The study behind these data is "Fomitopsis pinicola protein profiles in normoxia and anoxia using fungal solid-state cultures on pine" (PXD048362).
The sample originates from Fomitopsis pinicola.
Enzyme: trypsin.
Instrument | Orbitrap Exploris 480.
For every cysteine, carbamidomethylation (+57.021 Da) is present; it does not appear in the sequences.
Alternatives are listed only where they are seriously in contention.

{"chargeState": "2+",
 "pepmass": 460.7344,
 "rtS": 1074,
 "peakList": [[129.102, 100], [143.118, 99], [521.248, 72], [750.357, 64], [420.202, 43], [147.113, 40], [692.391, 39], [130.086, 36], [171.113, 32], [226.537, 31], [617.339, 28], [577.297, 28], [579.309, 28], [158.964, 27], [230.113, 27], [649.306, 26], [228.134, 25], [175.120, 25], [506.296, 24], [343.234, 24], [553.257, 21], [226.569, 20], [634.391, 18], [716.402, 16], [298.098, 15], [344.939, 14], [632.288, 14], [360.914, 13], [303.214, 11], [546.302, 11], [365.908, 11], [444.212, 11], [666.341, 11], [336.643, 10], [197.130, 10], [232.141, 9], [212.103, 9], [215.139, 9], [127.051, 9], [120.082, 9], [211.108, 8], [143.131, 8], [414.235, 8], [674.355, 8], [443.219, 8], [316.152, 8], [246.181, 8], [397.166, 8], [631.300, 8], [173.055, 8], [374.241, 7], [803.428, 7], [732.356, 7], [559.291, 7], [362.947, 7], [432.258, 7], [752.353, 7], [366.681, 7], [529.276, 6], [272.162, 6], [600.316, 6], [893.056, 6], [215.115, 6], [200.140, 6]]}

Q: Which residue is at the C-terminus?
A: Arginine [R].

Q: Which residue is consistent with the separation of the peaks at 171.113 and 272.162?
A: The step is 101.049; threonine (T) has residue mass 101.048 and matches it.

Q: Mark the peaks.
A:
  175.120 y1 +R
  232.141 y2 +G
  420.202 y4 +GM
  521.248 y5 +T
  649.306 y6 +Q
  750.357 y7 +T
  171.113 b2 +GI
  272.162 b3 +T
  215.115 y2-NH3
  631.300 y6-H2O
  632.288 y6-NH3
  316.152 y6-H2O^2
  732.356 y7-H2O
  366.681 y7-H2O^2
  143.118 a2

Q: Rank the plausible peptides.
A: GITQTGMGR [very high, 99%]
Probably co-isolated: HCVVGIVANEKR, charge 3, m/z 461.25; its peaks: b2 298.098, y2 303.214, b3 397.166, y3 432.258, y4 546.302, b5 553.257, y5 617.339, b6 666.341, y6 716.402